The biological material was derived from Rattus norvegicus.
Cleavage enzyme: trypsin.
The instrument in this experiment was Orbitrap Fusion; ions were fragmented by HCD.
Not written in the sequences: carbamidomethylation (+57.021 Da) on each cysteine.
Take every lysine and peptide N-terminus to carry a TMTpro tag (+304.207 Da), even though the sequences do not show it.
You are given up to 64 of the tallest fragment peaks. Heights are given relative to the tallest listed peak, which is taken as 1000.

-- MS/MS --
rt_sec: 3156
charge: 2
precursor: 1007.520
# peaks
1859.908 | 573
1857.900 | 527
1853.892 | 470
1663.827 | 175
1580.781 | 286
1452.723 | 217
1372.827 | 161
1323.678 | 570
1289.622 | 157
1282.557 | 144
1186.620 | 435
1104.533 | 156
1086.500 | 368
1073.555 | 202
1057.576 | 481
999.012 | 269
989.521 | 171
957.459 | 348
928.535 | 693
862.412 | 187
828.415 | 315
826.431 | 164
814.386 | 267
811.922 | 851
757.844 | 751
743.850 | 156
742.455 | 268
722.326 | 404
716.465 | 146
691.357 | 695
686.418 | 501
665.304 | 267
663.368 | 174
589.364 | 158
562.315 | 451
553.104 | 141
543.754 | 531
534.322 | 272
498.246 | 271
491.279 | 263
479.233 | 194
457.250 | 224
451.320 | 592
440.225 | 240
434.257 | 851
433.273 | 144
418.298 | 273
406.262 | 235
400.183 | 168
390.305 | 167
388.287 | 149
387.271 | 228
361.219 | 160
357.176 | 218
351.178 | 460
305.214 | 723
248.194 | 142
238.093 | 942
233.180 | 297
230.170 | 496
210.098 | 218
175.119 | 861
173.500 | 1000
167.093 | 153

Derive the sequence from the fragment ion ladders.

Neutral mass 2013.025 Da (precursor m/z 1007.520, 2+).

y ions read from the C-terminal end; the starting point is water plus a proton (19.018):
y1 175.119: +156.101 = R
y3 387.271: +212.152 = maybe L/I + V; order not shown
y? 742.455: +355.184 = a gap, left open
y? 928.535: +186.080 = W
y? 1057.576: +129.041 = E
y? 1186.620: +129.044 = E
y? 1323.678: +137.058 = H
y? 1452.723: +129.045 = E
y? 1580.781: +128.058 = maybe Q, or A + G; order not shown
Remaining mass between the last y ion and MH+: 433.25 = E with the terminal +304.21

b series, read from the N-terminus, beginning at a proton (1.007):
b1 434.257: +433.250 = E with the terminal +304.21
b2 491.279: +57.022 = G
b3 562.315: +71.036 = A
b4 691.357: +129.042 = E
b5 828.415: +137.058 = H
b6 957.459: +129.044 = E
b7 1086.500: +129.041 = E

These steps get as far as EGAEHEEW(355.184 Da)(212.152 Da)R, leaving the gaps open.

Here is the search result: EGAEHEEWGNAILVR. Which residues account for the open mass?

355.184 = GNAI (calculated 355.186)
212.152 = LV (calculated 212.152)
Whole peptide: calculated 2013.024 Da, measured 2013.025.

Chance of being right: 0.99
Fragment annotation: 175.119 [y1]; 387.271 [y3]; 742.455 [y7]; 928.535 [y8]; 1057.576 [y9]; 1186.620 [y10]; 1323.678 [y11]; 1452.723 [y12]; 1580.781 [y14]; 434.257 [b1]; 491.279 [b2]; 562.315 [b3]; 691.357 [b4]; 828.415 [b5]; 957.459 [b6]; 1086.500 [b7]; 543.754 [b7++]; 665.304 [b9++]; 722.326 [b10++]; 757.844 [b11++]; 814.386 [b12++]; 862.412 [b13-NH3++]; 406.262 [a1]; 534.322 [a3]; 999.012 [prec-NH3++]; 305.214 [cleaved tag]